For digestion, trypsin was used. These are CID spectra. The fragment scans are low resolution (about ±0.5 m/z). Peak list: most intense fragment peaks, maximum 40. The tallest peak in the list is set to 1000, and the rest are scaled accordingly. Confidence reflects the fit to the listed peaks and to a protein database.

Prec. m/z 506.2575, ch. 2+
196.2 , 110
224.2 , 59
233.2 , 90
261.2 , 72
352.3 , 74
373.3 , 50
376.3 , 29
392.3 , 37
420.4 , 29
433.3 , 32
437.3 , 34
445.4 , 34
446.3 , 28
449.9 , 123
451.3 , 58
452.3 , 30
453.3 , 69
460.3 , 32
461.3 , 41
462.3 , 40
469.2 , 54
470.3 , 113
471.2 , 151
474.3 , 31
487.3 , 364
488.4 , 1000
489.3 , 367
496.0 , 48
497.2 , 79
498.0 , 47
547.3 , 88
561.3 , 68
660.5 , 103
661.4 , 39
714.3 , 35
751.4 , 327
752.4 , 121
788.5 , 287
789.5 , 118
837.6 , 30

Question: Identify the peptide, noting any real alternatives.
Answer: LFGFC[Propionamide]PTR (90%)

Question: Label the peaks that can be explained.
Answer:
373.3: y3
547.3: y4
751.4: y6
376.3: y6 2+
449.9: y7 2+
261.2: b2
837.6: b7
233.2: a2
437.3: a4
752.4: y6 isotope

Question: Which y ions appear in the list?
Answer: y3, y4, y6 and y7.

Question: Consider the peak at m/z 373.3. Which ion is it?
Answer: The ion y3 gives the peak at m/z 373.3; it corresponds to the last 3 residues (PTR), charge 1+.

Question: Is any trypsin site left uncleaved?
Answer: No missed cleavages.

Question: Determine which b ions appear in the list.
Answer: b2 and b7.